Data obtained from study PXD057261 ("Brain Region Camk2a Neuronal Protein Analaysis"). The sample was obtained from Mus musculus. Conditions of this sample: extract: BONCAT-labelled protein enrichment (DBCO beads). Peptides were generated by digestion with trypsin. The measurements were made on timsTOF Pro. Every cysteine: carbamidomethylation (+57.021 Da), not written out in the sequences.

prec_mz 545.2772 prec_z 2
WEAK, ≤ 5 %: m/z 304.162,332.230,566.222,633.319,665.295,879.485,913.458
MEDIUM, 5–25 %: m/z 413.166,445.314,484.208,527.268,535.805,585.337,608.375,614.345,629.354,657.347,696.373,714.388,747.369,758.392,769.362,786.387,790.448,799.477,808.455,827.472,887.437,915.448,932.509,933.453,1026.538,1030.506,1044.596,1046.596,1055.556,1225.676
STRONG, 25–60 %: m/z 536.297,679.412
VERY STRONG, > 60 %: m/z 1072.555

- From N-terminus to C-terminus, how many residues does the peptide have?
  Residues: 8.

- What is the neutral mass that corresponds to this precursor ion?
  1088.540 Da, the result of (m/z minus 1.00728) times 2.

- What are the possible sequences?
  * RWNSIEER [confident, 99%]

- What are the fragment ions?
  304.162 -> y2; 629.354 -> a5; 633.319 -> y5; 657.347 -> b5; 747.369 -> y6; 758.392 -> a6; 769.362 -> b6-NH3; 786.387 -> b6; 887.437 -> a7; 915.448 -> b7; 933.453 -> y7

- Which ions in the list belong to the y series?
  y2, y5, y6 and y7.

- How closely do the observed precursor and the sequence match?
  A theoretical m/z of 545.2754 puts the error at +3.2 ppm.

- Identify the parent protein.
  E3 ubiquitin-protein ligase CHIP (Stub1, Q9WUD1), residues 147 to 154.

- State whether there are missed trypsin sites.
  Yes, 1; the enzyme did not cut after R1.